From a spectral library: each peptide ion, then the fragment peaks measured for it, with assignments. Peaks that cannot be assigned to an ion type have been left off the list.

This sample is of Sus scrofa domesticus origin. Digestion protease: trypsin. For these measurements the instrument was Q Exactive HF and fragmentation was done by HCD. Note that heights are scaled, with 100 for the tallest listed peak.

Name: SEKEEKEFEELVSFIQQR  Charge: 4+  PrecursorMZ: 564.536
> 158.092	5 = y1-NH3
> 175.119	20 = y1
> 189.087	12 = a2
> 207.113	18 = int. SF-CO
> 217.082	10 = b2
> 235.108	8 = int. SF
> 242.150	4 = int. IQ
> 249.123	6 = int. EF-CO
> 259.091	4 = int. EE
> 272.663	7 = y4++
> 277.118	10 = int. EF
> 286.152	9 = y2-NH3
> 303.177	21 = y2
> 372.178	5 = int. EEL
> 406.160	8 = int. EFE
> 413.226	11 = y3-H2O
> 414.210	18 = y3-NH3
> 431.236	100 = y3
> 456.212	5 = b4-H2O
> 474.221	5 = b4
> 527.297	5 = y4-NH3
> 544.321	80 = y4
> 568.761	6 = b9++
> 603.262	16 = b5
> 624.277	5 = b10-H2O++
> 633.280	19 = b10++
> 680.818	6 = b11-H2O++
> 689.823	18 = b11++
> 691.390	31 = y5
> 731.362	4 = b6
> 760.405	5 = y6-H2O
> 761.398	5 = y6-NH3
> 773.866	5 = b13-H2O++
> 774.366	6 = b13-NH3++
> 778.420	62 = y6
> 782.873	5 = b13++
> 842.395	6 = b7-H2O
> 860.404	6 = b7
> 877.483	6 = y7
> 1007.470	6 = b8
> 1136.512	5 = b9
> 1265.554	10 = b10
Assignment confidence: 99%